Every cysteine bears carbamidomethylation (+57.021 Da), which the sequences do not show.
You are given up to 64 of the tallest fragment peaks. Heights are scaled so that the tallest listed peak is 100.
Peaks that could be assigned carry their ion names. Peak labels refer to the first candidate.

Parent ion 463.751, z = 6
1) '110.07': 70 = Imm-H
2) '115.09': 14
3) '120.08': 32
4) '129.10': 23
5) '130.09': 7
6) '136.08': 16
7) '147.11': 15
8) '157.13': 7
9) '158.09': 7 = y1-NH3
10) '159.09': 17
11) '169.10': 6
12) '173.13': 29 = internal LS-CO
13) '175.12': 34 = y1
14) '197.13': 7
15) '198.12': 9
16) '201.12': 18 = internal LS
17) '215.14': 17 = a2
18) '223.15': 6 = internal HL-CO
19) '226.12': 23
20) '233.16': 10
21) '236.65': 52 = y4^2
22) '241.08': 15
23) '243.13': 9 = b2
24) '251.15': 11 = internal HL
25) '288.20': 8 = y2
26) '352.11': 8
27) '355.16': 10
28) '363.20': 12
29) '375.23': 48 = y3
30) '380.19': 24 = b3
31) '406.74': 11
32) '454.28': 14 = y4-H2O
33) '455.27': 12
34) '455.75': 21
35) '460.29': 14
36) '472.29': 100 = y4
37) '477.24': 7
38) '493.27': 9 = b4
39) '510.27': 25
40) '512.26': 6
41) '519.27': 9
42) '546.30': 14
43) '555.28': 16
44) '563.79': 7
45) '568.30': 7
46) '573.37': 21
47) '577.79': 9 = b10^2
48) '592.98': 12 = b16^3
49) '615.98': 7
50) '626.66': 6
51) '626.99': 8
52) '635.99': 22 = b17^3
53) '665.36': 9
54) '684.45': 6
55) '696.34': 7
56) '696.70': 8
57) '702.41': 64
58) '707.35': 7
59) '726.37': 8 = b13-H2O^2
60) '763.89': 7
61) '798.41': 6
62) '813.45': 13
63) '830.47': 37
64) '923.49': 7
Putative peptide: LEHLSVSHNHLTTLHGELSSLPSLR
Confidence: strong, 90%
Elemental formula: C121H197N37O38; Calculated monoisotopic mass: 2776.4620 Da; Source protein: Protein flightless-1 homolog (Flii, Q9JJ28); Protein positions: 58-82; Precursor neutral mass: 2776.462 Da; Residues whose order the peaks leave open: L1-E2, S5-H10, L11-G16, L18-L21

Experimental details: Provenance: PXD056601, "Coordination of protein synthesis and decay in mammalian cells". This sample is of Mus musculus origin. Proteins were cut into peptides with trypsin. Acquisition: HCD on Orbitrap Exploris 480.